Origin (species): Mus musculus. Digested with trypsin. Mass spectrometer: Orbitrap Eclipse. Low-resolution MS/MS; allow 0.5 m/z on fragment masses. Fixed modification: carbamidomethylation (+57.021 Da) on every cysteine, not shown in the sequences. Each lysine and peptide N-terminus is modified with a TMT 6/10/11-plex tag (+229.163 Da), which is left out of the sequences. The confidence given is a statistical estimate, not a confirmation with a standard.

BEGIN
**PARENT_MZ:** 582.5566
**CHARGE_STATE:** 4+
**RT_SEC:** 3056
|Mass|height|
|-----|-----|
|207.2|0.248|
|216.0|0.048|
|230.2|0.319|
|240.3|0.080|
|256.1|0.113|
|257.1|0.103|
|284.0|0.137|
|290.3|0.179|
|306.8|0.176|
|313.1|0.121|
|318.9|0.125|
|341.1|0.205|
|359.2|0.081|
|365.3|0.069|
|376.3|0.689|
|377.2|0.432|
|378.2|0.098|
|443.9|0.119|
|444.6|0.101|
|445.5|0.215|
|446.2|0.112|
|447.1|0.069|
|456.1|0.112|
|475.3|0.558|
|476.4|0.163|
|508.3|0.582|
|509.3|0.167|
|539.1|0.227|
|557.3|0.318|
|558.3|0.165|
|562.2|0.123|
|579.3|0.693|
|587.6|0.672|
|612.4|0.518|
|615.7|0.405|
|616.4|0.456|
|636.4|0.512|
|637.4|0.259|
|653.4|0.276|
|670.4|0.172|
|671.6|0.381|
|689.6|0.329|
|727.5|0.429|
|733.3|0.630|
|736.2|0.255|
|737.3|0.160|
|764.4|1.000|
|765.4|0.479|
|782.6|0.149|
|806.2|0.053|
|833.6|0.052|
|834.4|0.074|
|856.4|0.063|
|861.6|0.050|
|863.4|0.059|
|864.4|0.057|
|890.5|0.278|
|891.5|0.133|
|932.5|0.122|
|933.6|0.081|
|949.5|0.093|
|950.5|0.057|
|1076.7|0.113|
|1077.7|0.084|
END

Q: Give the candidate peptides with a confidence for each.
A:
1) FMAGQVSFGPWYDHVK, probability 0.99

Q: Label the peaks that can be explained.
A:
290.3 → b3^2
306.8 → y3^2
318.9 → b4^2
359.2 → y1-NH3
376.3 → y1
475.3 → y2
476.4 → y2 M+1
508.3 → b2
509.3 → b2 M+1
539.1 → y6^2
579.3 → b3
587.6 → y7^2
612.4 → y3
615.7 → y8^2
636.4 → b4
637.4 → b4 M+1
689.6 → y9^2
727.5 → y4
733.3 → y10^2
764.4 → b5
765.4 → b5 M+1
782.6 → y11^2
863.4 → b6
890.5 → y5
891.5 → y5 M+1
932.5 → b7-H2O
933.6 → b7-H2O M+1
1076.7 → y6
1077.7 → y6 M+1

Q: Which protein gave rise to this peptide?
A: Sulfotransferase 1 family member D1 (Sult1d1, Q3UZZ6), residues 162 to 177.

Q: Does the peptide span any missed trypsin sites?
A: It has none.